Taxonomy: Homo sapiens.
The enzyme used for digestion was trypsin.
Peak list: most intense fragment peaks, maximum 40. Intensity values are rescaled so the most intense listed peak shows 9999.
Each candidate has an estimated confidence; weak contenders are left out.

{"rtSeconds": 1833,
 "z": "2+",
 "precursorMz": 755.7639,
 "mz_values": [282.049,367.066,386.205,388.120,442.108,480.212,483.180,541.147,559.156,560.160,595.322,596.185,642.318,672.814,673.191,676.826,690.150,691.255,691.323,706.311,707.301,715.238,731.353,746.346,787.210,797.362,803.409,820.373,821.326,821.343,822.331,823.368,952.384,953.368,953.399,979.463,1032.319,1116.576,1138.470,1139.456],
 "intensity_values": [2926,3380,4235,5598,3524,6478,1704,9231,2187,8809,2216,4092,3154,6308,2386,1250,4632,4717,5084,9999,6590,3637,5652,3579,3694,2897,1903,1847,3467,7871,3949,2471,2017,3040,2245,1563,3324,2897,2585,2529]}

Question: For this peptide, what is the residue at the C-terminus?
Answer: K, lysine.

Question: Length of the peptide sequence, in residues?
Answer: 11 residues.

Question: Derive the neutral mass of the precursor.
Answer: 1509.513 Da, the result of (m/z minus 1.00728) times 2.

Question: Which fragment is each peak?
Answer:
| m/z | ion |
|---|---|
| 480.212 | y4 |
| 541.147 | b3-H2O |
| 559.156 | b3 |
| 691.255 | y10++ |
| 706.311 | y6 |
| 787.210 | b5-H2O |
| 821.326 | y7 |
| 952.384 | y8 |
| 1138.470 | y9 |

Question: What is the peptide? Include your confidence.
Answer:
1) EY(ph)WMDPEGEM(ox)K [high, 99%]

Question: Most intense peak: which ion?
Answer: The signal at m/z 706.311 corresponds to y6, namely the last 6 residues (PEGEMK), charge 1+.

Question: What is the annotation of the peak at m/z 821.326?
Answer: The peak at m/z 821.326 is y7: the last 7 residues (DPEGEMK), charge 1+.